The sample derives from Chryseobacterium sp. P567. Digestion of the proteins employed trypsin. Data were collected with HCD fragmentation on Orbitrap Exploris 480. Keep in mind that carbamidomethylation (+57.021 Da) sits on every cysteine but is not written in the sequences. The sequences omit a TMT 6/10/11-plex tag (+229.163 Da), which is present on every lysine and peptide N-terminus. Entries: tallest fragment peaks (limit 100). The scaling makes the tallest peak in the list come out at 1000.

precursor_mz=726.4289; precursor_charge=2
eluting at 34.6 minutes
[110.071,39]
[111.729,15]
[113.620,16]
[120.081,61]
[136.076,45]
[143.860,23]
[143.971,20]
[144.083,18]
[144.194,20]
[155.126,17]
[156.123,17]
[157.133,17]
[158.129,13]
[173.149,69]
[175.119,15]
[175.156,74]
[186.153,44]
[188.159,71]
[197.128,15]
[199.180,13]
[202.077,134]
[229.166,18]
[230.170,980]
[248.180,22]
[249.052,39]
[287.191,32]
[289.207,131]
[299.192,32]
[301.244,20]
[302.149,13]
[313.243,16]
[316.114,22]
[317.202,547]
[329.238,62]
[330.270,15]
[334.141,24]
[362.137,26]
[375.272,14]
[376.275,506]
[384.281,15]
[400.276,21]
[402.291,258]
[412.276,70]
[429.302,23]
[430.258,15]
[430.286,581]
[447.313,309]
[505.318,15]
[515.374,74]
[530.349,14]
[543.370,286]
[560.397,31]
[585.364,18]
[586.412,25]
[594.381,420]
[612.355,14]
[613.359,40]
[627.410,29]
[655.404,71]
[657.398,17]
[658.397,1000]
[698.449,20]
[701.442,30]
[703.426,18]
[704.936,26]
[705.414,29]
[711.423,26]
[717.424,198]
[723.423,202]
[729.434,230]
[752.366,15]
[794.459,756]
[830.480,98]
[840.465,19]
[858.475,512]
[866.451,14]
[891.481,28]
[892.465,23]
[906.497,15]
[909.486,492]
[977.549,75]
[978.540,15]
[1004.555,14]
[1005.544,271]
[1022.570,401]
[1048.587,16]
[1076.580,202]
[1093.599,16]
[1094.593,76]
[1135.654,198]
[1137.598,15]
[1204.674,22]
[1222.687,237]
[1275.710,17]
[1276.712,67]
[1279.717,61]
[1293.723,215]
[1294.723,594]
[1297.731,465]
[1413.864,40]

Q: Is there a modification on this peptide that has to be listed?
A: The answer is no.

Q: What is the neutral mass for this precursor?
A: 1450.843 Da, i.e. (m/z − 1.00728) × 2.

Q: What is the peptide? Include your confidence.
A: SIIDAEFAK
Confidence: confident, 99%

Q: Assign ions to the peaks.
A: 120.081: imm. F, 230.170: cleaved tag, 289.207: a(1)+, 316.114: int DAE, 317.202: b(1)+, 376.275: y(1)+, 402.291: a(2)+, 412.276: b(2)-H2O+, 429.302: y(2)-H2O+, 430.286: b(2)+, 447.313: y(2)+, 515.374: a(3)+, 543.370: b(3)+, 594.381: y(3)+, 658.397: b(4)+, 701.442: a(5)+, 705.414: y(4)-H2O+, 711.423: b(5)-H2O+, 717.424: p-H2O++, 723.423: y(4)+, 729.434: b(5)+, 794.459: y(5)+, 830.480: a(6)+, 840.465: b(6)-H2O+, 858.475: b(6)+, 891.481: y(6)-H2O+, 892.465: y(6)-NH3+, 909.486: y(6)+, 977.549: a(7)+, 1004.555: y(7)-H2O+, 1005.544: b(7)+, 1022.570: y(7)+, 1048.587: a(8)+, 1076.580: b(8)+, 1135.654: y(8)+

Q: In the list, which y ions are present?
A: y1, y2, y3, y4, y5, y6, y7 and y8.

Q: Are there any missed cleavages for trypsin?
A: Zero.

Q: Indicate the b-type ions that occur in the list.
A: b1, b2, b3, b4, b5, b6, b7 and b8.